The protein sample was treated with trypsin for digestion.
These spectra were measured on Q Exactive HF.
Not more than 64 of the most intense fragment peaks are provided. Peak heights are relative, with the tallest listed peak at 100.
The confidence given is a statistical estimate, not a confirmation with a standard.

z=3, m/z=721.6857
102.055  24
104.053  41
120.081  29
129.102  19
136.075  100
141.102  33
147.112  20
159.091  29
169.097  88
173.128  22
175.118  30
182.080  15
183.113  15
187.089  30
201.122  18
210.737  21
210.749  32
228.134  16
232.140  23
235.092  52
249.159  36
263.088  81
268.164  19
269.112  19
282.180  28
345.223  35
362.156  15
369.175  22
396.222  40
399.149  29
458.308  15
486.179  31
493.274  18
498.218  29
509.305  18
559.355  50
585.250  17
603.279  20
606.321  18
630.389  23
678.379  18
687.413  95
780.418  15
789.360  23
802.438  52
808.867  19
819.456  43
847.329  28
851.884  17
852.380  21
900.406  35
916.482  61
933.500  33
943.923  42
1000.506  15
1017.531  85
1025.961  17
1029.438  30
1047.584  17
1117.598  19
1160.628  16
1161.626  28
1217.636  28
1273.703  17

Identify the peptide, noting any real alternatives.
MMVSPDGEVTVTNDGATILGR
Probability: 99%

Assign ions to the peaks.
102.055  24 imm. E
104.053  41 imm. M
120.081  29 ?
129.102  19 ?
136.075  100 ?
141.102  33 ?
147.112  20 ?
159.091  29 ?
169.097  88 ?
173.128  22 ?
175.118  30 y1
182.080  15 ?
183.113  15 ?
187.089  30 ?
201.122  18 ?
210.737  21 ?
210.749  32 ?
228.134  16 ?
232.140  23 y2
235.092  52 a2
249.159  36 ?
263.088  81 b2
268.164  19 ?
269.112  19 ?
282.180  28 ?
345.223  35 y3
362.156  15 b3
369.175  22 ?
396.222  40 ?
399.149  29 internal PDGE
458.308  15 y4
486.179  31 ?
493.274  18 ?
498.218  29 internal PDGEV
509.305  18 ?
559.355  50 y5
585.250  17 ?
603.279  20 ?
606.321  18 ?
630.389  23 y6
678.379  18 ?
687.413  95 y7
780.418  15 ?
789.360  23 ?
802.438  52 y8
808.867  19 ?
819.456  43 ?
847.329  28 b8
851.884  17 ?
852.380  21 ?
900.406  35 ?
916.482  61 y9
933.500  33 ?
943.923  42 ?
1000.506  15 y10-17
1017.531  85 y10
1025.961  17 ?
1029.438  30 b10-18
1047.584  17 ?
1117.598  19 ?
1160.628  16 ?
1161.626  28 ?
1217.636  28 y12
1273.703  17 ?

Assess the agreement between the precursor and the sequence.
The mass error is +0.2 ppm, as the calculated m/z is 721.6855.

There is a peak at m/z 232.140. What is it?
The signal at m/z 232.140 is annotated y2: the last 2 residues (GR), charge 1+.